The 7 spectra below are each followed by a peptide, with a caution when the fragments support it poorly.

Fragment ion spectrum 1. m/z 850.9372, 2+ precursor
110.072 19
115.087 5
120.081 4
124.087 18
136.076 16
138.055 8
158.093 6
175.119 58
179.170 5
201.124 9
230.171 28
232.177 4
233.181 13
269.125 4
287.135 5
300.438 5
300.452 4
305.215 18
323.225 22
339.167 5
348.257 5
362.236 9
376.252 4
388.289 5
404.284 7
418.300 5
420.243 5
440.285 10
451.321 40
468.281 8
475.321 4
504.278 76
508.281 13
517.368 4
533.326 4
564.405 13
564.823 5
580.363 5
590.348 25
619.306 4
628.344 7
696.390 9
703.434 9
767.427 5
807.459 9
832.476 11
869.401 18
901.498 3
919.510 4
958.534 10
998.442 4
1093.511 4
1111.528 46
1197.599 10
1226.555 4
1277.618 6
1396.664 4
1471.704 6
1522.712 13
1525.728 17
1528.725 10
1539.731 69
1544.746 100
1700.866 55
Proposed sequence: [TMTpro]-GLDIESYDSLER - almost certain, 99%
Matched peaks: {"136.08": "imm(Y)", "158.09": "y1-NH3", "175.12": "y1", "287.14": "y2-NH3", "305.22": "tag ion", "362.24": "b1", "475.32": "b2", "504.28": "y4", "590.35": "b3", "619.31": "y5", "703.43": "b4", "832.48": "b5", "869.40": "y7", "901.50": "b6-H2O", "919.51": "b6", "998.44": "y8", "1093.51": "y9-H2O", "1111.53": "y9", "1197.60": "b8", "1226.56": "y10", "1700.87": "p"}

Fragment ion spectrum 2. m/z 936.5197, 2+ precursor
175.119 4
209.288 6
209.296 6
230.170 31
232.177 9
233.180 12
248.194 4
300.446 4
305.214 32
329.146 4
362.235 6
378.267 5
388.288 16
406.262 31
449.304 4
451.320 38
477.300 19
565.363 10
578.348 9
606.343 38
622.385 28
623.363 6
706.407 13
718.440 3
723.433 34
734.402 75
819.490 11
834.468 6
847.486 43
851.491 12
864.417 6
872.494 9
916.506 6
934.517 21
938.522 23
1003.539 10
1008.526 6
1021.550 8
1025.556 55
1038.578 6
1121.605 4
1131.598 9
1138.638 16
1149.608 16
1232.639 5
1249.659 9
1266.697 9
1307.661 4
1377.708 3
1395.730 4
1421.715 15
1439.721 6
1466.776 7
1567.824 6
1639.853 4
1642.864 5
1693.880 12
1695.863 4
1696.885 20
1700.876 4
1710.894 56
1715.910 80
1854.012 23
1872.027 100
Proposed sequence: [TMTpro]-TAEQISSQTGNK[TMTpro] - almost certain, 99%
Matched peaks: {"305.21": "tag ion", "329.15": "int(AEQ)", "378.27": "a1", "406.26": "b1", "449.30": "a2", "451.32": "y1", "477.30": "b2", "565.36": "y2", "578.35": "a3", "606.34": "b3", "622.39": "y3", "706.41": "y4-NH3", "723.43": "y4", "734.40": "b4", "819.49": "a5", "834.47": "y5-NH3", "847.49": "b5", "851.49": "y5", "916.51": "b6-H2O", "934.52": "b6", "938.52": "y6", "1003.54": "b7-H2O", "1008.53": "y7-NH3", "1021.55": "b7", "1025.56": "y7", "1121.61": "y8-NH3", "1131.60": "b8-H2O", "1138.64": "y8", "1149.61": "b8", "1232.64": "b9-H2O", "1266.70": "y9", "1395.73": "y10", "1421.72": "b11", "1466.78": "y11", "1872.03": "p"}

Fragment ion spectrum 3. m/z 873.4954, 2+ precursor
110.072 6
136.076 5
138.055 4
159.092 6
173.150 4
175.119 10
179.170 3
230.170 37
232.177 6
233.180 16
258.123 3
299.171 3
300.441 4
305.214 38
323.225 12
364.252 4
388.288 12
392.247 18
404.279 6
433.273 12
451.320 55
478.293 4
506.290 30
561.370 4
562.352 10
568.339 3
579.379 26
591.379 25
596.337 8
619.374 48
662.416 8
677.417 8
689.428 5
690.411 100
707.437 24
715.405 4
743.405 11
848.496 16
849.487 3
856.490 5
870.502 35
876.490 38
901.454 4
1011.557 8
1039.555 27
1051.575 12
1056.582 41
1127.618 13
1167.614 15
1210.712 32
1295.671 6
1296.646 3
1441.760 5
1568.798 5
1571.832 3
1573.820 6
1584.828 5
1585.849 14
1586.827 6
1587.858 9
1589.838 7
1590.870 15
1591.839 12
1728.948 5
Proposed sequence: [TMTpro]-VGC[Trioxidation]SIARAGQK[TMTpro] - less likely, 35%
Matched peaks: {"305.21": "tag ion", "404.28": "b1", "451.32": "y1", "561.37": "y2-H2O", "562.35": "y2-NH3", "579.38": "y2", "619.37": "y3-NH3", "689.43": "y4-H2O", "690.41": "y4-NH3", "707.44": "y4", "1011.56": "a7", "1039.56": "b7", "1167.61": "b9", "1295.67": "b10"}

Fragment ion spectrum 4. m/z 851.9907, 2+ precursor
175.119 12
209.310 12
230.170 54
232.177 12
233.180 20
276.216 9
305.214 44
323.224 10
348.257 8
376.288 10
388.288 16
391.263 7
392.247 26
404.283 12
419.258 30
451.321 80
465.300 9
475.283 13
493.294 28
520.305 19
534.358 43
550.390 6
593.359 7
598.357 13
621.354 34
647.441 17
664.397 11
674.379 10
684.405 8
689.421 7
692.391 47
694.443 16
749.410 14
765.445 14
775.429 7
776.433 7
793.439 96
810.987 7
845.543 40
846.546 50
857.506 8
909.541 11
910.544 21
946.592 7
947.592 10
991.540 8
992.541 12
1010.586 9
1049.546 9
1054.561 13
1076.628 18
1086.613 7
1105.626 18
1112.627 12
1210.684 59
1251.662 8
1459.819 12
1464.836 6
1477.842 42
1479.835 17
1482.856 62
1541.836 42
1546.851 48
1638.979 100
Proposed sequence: [TMTpro]-NTTATPTIM[Oxidation]K[TMTpro] via the M+1 peak - almost certain, 99%
Matched peaks: {"305.21": "tag ion", "391.26": "a1", "419.26": "b1", "451.32": "y1", "520.31": "b2", "534.36": "y2-CH4SO", "593.36": "a3", "598.36": "y2", "621.35": "b3", "647.44": "y3-CH4SO", "664.40": "a4", "674.38": "b4-H2O", "692.39": "b4", "765.45": "a5", "775.43": "b5-H2O", "776.43": "b5-H2O M+1", "793.44": "b5", "845.54": "y5-CH4SO", "846.55": "y5-CH4SO M+1", "909.54": "y5", "910.54": "y5 M+1", "946.59": "y6-CH4SO", "947.59": "y6-CH4SO M+1", "991.54": "b7", "992.54": "b7 M+1", "1010.59": "y6", "1086.61": "b8-H2O", "1251.66": "b9"}

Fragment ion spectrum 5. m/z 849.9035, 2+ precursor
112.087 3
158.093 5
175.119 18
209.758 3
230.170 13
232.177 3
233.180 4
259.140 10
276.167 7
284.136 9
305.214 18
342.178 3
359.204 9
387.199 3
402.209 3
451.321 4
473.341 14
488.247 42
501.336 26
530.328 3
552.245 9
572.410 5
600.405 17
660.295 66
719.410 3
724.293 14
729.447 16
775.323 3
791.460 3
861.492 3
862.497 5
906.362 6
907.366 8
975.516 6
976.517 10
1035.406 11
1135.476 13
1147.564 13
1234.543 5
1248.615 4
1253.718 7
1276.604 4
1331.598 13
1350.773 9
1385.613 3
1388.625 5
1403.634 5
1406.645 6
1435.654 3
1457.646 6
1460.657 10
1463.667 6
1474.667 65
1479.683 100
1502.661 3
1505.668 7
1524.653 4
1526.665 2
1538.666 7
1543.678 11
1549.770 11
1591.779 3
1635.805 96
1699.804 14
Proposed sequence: [TMTpro]-PVVEMDGDEM[Oxidation]TR - almost certain, 99%
Matched peaks: {"112.09": "imm(R-NH3)", "158.09": "y1-NH3", "175.12": "y1", "259.14": "y2-NH3", "276.17": "y2", "305.21": "tag ion", "359.20": "y3-CH4SO", "473.34": "a2", "488.25": "y4-CH4SO", "501.34": "b2", "552.25": "y4", "572.41": "a3", "600.41": "b3", "660.30": "y6-CH4SO", "724.29": "y6", "729.45": "b4", "775.32": "y7-CH4SO", "906.36": "y8-CH4SO", "975.52": "b6", "1035.41": "y9-CH4SO", "1147.56": "b8", "1248.62": "a9", "1276.60": "b9"}

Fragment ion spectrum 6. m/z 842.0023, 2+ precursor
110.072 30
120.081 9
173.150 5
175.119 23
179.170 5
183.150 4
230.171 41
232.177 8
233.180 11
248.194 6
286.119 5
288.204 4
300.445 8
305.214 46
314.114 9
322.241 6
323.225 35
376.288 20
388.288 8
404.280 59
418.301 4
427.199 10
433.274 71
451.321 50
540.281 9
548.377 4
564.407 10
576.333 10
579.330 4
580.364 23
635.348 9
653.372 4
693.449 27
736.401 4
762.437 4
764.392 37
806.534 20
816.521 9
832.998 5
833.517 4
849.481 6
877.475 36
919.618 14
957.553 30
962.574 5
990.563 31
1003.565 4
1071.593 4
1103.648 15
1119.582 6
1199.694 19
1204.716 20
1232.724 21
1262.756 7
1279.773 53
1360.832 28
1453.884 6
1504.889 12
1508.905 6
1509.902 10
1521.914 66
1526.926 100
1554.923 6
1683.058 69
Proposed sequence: [TMTpro]-QW[Oxidation]ELLLEK[TMTpro] - highly likely, 90%
Matched peaks: {"305.21": "tag ion", "433.27": "b1", "451.32": "y1", "580.36": "y2", "635.35": "b2", "693.45": "y3", "736.40": "a3", "764.39": "b3", "806.53": "y4", "833.00": "p-H2O^2", "849.48": "a4", "877.48": "b4", "919.62": "y5", "990.56": "b5", "1103.65": "b6", "1232.72": "y7-H2O"}

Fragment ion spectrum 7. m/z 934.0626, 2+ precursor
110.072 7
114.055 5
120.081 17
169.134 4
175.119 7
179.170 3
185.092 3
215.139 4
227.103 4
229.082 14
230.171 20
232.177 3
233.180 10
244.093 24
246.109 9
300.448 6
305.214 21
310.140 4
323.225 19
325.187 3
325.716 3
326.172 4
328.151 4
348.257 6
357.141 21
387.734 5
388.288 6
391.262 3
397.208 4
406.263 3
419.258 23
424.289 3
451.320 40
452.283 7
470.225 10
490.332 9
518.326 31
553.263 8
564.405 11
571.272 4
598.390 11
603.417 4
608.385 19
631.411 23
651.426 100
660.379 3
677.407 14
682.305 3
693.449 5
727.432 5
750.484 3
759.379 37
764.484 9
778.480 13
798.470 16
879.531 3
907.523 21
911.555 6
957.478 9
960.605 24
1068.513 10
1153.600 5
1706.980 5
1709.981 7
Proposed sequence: [TMTpro]-NVIFQ[Deamidated]PVAELK[TMTpro] - almost certain, 99%
Matched peaks: {"120.08": "imm(F)", "305.21": "tag ion", "326.17": "int(Q[Deamidated]PV)", "391.26": "a1", "397.21": "int(Q[Deamidated]PVA)", "419.26": "b1", "451.32": "y1", "490.33": "a2", "518.33": "b2", "564.41": "y2", "603.42": "a3", "631.41": "b3", "693.45": "y3", "750.48": "a4", "764.48": "y4", "778.48": "b4", "879.53": "a5", "907.52": "b5", "960.61": "y6"}

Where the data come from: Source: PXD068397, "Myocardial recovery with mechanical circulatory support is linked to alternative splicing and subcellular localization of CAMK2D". Organism of origin: Homo sapiens. Cleaved with trypsin. The data come from Q Exactive HF-X. Charge deconvolution was applied to those fragments whose charge was readable.